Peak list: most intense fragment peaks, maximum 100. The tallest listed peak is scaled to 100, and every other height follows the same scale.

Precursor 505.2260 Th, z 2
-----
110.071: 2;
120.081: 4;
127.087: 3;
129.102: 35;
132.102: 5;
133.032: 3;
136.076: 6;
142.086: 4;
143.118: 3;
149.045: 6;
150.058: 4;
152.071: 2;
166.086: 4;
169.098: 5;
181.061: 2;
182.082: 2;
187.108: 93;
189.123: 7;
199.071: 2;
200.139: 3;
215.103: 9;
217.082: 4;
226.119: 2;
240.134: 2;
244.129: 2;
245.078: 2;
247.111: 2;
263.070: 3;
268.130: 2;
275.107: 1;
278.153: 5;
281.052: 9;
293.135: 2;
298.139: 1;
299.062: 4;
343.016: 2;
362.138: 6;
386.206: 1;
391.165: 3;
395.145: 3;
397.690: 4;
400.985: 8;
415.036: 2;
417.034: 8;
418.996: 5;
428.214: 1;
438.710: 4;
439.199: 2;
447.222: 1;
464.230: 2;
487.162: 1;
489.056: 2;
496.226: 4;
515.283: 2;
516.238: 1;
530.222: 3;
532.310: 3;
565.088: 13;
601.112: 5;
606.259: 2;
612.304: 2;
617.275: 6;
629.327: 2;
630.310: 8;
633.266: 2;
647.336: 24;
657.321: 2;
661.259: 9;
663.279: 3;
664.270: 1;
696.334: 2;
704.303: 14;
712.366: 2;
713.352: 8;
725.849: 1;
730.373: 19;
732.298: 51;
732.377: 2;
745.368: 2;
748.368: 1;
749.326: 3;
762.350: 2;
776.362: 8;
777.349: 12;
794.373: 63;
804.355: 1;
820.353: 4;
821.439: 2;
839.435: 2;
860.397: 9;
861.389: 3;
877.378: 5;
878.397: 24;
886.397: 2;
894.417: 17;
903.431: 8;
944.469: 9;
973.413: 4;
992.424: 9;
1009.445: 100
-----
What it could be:
1. DEREMAKM (0.99)
PTMs: none
Chemical formula: C39H68N12O15S2
Backbone bonds with an ion: 6 of 7
Species: Homo sapiens
Neutral mass: 1008.437 Da
Residues whose order the peaks leave open: R3-E4
Assigned peaks:
* 150.06 = y1
* 278.15 = y2
* 894.42 = y7
* 245.08 = b2
* 530.22 = b4
* 661.26 = b5
* 732.30 = b6
* 860.40 = b7
* 438.71 = y7-H2O^2
* 439.20 = y7-NH3^2
* 217.08 = a2
* 633.27 = a5
* 704.30 = a6
* 496.23 = precursor-H2O^2
* 1009.45 = precursor
Likely co-fragmented peptide: DVM[Oxidation]DKTNGL/2 at m/z 504.74, with y1 132.10, y2 189.12, b2 215.10, b3 362.14, y5 532.31, y6 647.34, y7 794.37, b7 820.35, b8 877.38

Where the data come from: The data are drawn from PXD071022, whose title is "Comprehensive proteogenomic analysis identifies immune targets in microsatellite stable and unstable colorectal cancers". Sample organism: Homo sapiens. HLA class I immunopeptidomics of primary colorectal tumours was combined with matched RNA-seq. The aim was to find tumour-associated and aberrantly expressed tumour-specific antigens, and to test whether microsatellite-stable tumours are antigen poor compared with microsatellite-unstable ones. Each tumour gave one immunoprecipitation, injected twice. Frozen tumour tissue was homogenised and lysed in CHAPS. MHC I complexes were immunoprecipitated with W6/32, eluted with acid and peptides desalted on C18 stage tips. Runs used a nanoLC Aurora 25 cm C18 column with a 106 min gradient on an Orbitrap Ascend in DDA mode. The samples were not digested with a protease. The instrument in this experiment was Orbitrap Ascend.